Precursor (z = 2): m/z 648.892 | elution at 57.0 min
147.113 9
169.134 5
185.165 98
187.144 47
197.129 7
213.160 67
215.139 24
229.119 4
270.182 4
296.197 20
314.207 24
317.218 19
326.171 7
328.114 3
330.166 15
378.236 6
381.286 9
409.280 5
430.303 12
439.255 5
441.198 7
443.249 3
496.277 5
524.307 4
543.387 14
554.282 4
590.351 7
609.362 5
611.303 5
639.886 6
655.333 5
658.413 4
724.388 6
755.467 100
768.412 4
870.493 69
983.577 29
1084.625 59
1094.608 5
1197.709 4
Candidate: VLTIDPDLIGIK - very strong, 99%
Formula: C60H105N13O18
Calculated mass: 1295.7701 Da
Share of listed intensity explained: 94%
Protein's organism: Synechocystis sp.
Fragment assignments:
| m/z | ion |
|---|---|
| 147.11 | y1 |
| 317.22 | y3 |
| 430.30 | y4 |
| 543.39 | y5 |
| 658.41 | y6 |
| 755.47 | y7 |
| 378.24 | y7^2 |
| 870.49 | y8 |
| 983.58 | y9 |
| 1084.63 | y10 |
| 1197.71 | y11 |
| 213.16 | b2 |
| 314.21 | b3 |
| 590.35 | y11-H2O^2 |
| 296.20 | b3-H2O |
| 409.28 | b4-H2O |
| 524.31 | b5-H2O |
| 185.17 | a2 |
| 639.89 | precursor-H2O^2 |
| 187.14 | LT-CO internal |
| 197.13 | LT-H2O internal |
| 215.14 | LT internal |
| 229.12 | ID internal |
| 326.17 | IDP internal |
| 328.11 | DPD internal |
| 330.17 | TID internal |
| 439.26 | PDLI internal |
| 441.20 | IDPD internal |
| 443.25 | LTID internal |
| 496.28 | PDLIG internal |
| 609.36 | PDLIGI internal |

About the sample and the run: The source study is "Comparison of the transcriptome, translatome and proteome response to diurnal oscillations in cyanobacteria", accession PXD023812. The material is from Synechocystis sp. PCC 6803 substr. GT-I. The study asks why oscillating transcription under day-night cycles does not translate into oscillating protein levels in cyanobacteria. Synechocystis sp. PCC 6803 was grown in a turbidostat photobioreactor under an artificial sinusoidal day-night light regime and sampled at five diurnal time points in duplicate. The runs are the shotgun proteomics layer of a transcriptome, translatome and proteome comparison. Bead-beating lysis in 8 M urea/TEAB, DTT/CAA reduction-alkylation, Lys-C then trypsin digestion, C18 Sep-Pak cleanup; nanoLC on 50 cm C18 column, 90 min gradient, Q Exactive HF data-dependent Top 8 acquisition. Proteolysis: trypsin. Data were collected with HCD fragmentation on Q Exactive HF.